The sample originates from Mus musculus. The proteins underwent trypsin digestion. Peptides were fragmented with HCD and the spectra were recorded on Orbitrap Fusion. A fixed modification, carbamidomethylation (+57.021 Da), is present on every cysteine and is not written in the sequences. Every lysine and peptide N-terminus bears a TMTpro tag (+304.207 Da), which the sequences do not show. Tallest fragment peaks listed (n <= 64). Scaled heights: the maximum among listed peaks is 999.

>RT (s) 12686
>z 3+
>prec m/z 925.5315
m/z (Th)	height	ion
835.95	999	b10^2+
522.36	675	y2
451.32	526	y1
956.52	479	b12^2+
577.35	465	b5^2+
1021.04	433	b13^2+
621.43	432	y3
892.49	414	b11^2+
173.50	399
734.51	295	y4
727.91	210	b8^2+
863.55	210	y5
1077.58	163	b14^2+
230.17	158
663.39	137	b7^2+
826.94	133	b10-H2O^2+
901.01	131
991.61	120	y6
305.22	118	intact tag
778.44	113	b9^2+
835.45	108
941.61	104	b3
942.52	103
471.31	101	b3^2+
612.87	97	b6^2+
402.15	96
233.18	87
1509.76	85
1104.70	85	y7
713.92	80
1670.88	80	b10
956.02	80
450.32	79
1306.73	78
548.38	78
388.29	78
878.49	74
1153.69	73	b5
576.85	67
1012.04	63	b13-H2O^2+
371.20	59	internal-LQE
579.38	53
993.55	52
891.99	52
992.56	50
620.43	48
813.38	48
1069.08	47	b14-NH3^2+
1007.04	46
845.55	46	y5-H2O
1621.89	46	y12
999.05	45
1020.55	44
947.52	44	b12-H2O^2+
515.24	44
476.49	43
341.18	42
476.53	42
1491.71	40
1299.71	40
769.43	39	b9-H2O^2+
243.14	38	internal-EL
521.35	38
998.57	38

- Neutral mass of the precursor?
  Subtract 1.00728 from the m/z and multiply the result by 3: 2773.573 Da.

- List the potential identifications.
  GKFPDATETDLQELVAK
Reliability: secure
Runners-up: n/a

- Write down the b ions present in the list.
  b3, b5, b6, b7, b8, b9, b10, b11, b12, b13 and b14.

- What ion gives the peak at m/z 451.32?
  The peak at m/z 451.32 is assigned to y1, which represents the last residue (K), charge 1+.